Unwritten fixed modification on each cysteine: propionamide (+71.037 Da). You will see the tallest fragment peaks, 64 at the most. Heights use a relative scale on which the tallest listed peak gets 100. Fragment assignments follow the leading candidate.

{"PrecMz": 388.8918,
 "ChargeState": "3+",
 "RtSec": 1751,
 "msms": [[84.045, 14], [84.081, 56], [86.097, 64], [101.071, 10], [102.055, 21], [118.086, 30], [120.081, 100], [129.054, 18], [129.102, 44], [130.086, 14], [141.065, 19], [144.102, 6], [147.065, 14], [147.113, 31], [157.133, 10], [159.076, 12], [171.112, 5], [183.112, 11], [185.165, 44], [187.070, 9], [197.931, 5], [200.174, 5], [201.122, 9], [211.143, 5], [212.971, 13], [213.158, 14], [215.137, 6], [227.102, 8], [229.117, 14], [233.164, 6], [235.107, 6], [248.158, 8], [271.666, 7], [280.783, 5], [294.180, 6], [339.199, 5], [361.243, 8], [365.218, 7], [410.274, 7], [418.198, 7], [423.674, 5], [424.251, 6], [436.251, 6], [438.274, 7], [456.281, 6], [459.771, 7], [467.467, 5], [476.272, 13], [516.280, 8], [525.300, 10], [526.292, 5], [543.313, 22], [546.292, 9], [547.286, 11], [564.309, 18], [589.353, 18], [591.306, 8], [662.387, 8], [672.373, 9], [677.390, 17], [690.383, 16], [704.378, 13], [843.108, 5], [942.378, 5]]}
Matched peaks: y1 +V = 118.086; b2^2 +KK = 129.102; b6 = 677.390; b6^2 = 339.199; b8^2 +LG = 424.251; b9^2 +A = 459.771; y2-18 = 229.117; internal PPLG = 365.218; internal PPLGA = 436.251; internal PEPPLG = 591.306; imm(E-18) = 84.045; imm(K-17) = 84.081; imm(L/I) = 86.097; imm(E) = 102.055
First choice: KKPEPPLGAEV
Confidence in the match: 98%
Modifications: none
Formula: C53H89N13O16
Calculated monoisotopic mass: 1163.6550 Da
Precursor error: -1.2 ppm
Taxon: Bos taurus
Order not shown by the fragments: P3-P6, L7-G8

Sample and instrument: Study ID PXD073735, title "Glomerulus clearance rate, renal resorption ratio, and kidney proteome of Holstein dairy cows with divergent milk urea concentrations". Organism of origin: Bos taurus. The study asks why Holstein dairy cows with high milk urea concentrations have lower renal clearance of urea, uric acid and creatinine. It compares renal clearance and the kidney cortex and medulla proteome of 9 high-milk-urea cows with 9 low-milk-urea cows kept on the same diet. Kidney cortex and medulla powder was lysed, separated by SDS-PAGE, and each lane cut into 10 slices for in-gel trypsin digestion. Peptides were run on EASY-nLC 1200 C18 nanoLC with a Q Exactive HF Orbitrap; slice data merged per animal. The proteins were cleaved with trypsin. Data were collected on Q Exactive HF.